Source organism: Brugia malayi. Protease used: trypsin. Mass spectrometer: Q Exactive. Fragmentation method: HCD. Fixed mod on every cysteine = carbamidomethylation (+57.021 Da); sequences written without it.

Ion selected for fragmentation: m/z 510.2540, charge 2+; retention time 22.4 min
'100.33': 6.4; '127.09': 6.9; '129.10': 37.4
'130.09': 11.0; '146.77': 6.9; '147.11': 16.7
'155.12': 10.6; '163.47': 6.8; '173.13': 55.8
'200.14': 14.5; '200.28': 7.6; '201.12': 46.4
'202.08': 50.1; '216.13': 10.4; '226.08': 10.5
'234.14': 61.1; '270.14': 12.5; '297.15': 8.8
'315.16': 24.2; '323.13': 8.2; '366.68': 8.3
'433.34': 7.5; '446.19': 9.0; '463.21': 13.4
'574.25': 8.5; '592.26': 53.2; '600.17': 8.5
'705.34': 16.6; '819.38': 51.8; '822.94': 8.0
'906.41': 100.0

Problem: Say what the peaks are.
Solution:
| m/z | ion |
|---|---|
| 147.11 | y1 +K |
| 234.14 | y2 +S |
| 463.21 | y4 +ND |
| 592.26 | y5 +E |
| 705.34 | y6 +L |
| 819.38 | y7 +N |
| 906.41 | y8 +S |
| 201.12 | b2 +IS |
| 315.16 | b3 +N |
| 129.10 | y1-H2O |
| 130.09 | y1-NH3 |
| 216.13 | y2-H2O |
| 446.19 | y4-NH3 |
| 574.25 | y5-H2O |
| 297.15 | b3-H2O |
| 173.13 | a2 |
| 202.08 | int. SN |

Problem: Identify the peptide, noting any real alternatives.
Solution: ISNLENDSK, high, 99%

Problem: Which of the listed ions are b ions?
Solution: b2 and b3.